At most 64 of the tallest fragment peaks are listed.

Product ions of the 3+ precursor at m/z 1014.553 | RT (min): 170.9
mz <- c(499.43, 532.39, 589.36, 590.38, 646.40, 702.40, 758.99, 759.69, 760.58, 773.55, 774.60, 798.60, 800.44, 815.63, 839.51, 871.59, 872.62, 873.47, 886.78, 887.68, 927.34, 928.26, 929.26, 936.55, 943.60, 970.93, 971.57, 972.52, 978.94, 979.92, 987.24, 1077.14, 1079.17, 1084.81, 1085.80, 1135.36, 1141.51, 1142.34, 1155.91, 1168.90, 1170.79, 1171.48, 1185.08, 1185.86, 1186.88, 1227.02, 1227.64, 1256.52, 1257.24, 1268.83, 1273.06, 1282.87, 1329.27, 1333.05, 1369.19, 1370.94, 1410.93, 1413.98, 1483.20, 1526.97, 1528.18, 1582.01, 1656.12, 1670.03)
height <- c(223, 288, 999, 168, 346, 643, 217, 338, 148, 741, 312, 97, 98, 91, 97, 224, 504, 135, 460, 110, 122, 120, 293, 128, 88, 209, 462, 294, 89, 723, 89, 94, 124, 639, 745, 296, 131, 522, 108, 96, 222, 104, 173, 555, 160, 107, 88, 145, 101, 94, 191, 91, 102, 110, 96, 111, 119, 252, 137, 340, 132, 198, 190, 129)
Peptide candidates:
#1 [Carbamyl]-NLDLFLLVITDILENDSLALAIGNEAAK - 85%
Mods: carbamylation on the N-terminus | Theoretical neutral mass: 3040.6332 Da | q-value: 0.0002 | Protein match: Manganese-dependent inorganic pyrophosphatase (ppaC, P37487) | Position in protein: 246-273 | Order not fixed by the main ion series: N1-L4, N15-A19, N24-K28
Matched peaks: {"532.39": "y5", "589.36": "y6", "702.40": "y7", "773.55": "y8", "886.78": "y9", "871.59": "y17(2+)", "929.26": "y18(2+)", "979.92": "y19(2+)", "1085.80": "y21(2+)", "1142.34": "y22(2+)", "499.43": "b4", "646.40": "b5", "759.69": "b6", "872.62": "b7", "971.57": "b8", "1084.81": "b9", "1185.86": "b10", "1413.98": "b12", "1526.97": "b13", "1656.12": "b14", "1135.36": "b20(2+)", "1170.79": "b21(2+)", "1227.64": "b22(2+)", "1282.87": "b11-H2O", "590.38": "y6 13C", "760.58": "b6 13C", "774.60": "y8 13C", "873.47": "b7 13C", "887.68": "y9 13C", "972.52": "b8 13C", "1186.88": "b10 13C"}

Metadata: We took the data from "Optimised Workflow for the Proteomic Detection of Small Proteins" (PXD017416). The sample originates from Bacillus subtilis subsp. subtilis str. 168. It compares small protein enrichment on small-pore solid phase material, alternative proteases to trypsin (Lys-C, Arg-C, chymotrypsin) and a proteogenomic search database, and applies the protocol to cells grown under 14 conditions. Experimental condition: strain: 168 trp+; material: cells; extract: Lys-C digest; method: LTQ Orbitrap Elite, CID. Enzyme: trypsin. The experiment used CID for fragmentation. MS2 resolution: low (0.5 m/z tolerance).